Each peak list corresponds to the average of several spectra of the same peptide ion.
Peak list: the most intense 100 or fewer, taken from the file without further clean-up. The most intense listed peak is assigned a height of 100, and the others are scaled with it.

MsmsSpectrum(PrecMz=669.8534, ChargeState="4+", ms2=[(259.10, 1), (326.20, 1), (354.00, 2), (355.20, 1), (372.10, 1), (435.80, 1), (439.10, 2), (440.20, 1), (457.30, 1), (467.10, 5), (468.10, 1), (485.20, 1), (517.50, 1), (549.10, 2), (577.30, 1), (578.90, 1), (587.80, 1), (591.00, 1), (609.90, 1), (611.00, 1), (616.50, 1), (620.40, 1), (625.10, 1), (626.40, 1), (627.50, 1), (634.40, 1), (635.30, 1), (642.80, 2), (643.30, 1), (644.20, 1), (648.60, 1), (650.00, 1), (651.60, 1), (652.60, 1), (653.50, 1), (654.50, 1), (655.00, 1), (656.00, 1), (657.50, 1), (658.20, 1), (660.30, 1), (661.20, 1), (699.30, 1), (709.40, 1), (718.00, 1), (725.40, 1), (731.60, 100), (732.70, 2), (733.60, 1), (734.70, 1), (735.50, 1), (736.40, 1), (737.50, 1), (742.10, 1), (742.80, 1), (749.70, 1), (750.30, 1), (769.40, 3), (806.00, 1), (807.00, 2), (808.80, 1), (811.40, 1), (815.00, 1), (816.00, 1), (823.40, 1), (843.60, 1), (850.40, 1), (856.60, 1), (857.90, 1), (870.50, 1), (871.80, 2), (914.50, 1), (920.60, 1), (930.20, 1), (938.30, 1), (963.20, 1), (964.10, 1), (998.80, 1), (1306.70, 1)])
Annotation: 731.60: y19^3 | 769.40: y20^3 | 807.00: y21^3 | 467.10: b4-H2O | 468.10: b4-H2O M+1
Suggested sequence: EEIIPVAPDYDKSGEYPFPLIKR - uncertain, 60%

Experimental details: Sample origin: Rattus norvegicus. MS/MS fragmentation: CID. MS2 resolution: low (0.5 m/z tolerance).